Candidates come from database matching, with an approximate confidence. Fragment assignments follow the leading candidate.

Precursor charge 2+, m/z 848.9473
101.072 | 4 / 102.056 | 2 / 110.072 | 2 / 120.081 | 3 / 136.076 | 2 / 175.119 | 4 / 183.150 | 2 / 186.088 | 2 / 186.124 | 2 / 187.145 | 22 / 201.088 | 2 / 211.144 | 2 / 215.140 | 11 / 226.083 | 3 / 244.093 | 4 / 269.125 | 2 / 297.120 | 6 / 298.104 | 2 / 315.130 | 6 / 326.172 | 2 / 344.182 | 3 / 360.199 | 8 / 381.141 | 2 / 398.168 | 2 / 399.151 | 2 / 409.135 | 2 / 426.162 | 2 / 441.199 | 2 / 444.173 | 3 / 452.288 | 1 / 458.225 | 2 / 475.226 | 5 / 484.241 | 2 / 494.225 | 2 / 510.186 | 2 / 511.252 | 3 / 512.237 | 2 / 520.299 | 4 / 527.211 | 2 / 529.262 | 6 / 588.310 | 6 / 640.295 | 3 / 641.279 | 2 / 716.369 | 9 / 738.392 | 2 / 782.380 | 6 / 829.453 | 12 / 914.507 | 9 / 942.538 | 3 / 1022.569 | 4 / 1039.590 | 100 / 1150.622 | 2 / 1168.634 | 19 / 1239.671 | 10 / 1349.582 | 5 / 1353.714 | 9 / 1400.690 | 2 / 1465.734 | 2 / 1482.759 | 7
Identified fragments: y1 +R 175.12, y3 +NA 360.20, y4 +D 475.23, y5 +I 588.31, y6 +Q 716.37, y7 +L 829.45, y8 +I 942.54, y9 +P 1039.59, y9²⁺ 520.30, y10 +Q[+0.9840] 1168.63, y11 +A 1239.67, y12 +N 1353.71, y13 +E 1482.76, b2 +TI 215.14, b3 +E 344.18, b4 +N 458.23, b5 +A 529.26, y9-NH3 1022.57, y10-H2O 1150.62, y13-NH3 1465.73, b3-H2O 326.17, b4-NH3 441.20, b5-H2O 511.25, b5-NH3 512.24, b6-H2O 640.30, b6-NH3 641.28, a2 187.15, PI-CO internal 183.15, NA internal 186.09, AQ[+0.9840] internal 201.09, PI internal 211.14, EN-H2O internal 226.08, EN internal 244.09, ENA-H2O internal 297.12, ENA internal 315.13, ENAQ[+0.9840] internal 444.17, PILQ internal 452.29, imm. Q 101.07, imm. E 102.06
Assignment: TIENAQ[+0.9840]PILQIDNAR
Confidence: 99%
Monoisotopic mass: 1695.8792 Da; Precursor error: +0.5 ppm; Share of listed intensity explained: 85%; Cleavages seen: 12 of 14; Source protein: Keratin, type I cytoskeletal 16 (KRT16, P08779); Neutral mass: 1695.880 Da; Order not shown by the fragments: T1-I2, N13-A14

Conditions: The sample comes from Homo sapiens. Sample details: material: stimulated saliva; extract: LysC and trypsin digest; method: nano-LC C18 reversed phase, Q Exactive HF, top12 DDA HCD. Fragmentation: HCD.